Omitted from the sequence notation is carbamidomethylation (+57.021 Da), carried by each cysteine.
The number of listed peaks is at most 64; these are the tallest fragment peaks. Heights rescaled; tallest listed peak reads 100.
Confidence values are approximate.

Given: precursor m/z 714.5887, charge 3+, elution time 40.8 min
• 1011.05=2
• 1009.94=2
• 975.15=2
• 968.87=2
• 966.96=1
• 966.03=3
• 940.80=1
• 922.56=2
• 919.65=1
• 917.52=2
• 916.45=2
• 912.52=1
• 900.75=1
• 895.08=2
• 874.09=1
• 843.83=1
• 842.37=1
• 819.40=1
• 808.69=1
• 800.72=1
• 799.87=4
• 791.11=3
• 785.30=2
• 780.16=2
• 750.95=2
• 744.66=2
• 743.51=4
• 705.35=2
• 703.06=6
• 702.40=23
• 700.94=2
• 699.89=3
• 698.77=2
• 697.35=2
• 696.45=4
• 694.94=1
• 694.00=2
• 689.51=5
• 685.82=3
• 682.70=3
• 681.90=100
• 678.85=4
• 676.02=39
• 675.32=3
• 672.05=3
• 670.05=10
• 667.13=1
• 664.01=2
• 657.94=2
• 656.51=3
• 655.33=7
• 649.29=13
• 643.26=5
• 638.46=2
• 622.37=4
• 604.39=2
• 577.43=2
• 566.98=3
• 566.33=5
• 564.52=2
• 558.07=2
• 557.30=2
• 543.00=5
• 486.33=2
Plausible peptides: no peptide assigned

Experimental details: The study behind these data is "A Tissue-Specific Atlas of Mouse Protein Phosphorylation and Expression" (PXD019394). The specimen is from Mus musculus. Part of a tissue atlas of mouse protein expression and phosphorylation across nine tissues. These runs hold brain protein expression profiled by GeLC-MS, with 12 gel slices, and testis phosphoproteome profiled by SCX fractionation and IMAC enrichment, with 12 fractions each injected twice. Conditions of this sample: run type: fraction series; material: testis; extract: phosphopeptides, SCX-IMAC enrichment; fraction: 6. The peptides come from proteins digested with trypsin. Instrument: LTQ Orbitrap; fragmentation: CID. Fragment masses are of low resolution, good to about 0.5 m/z.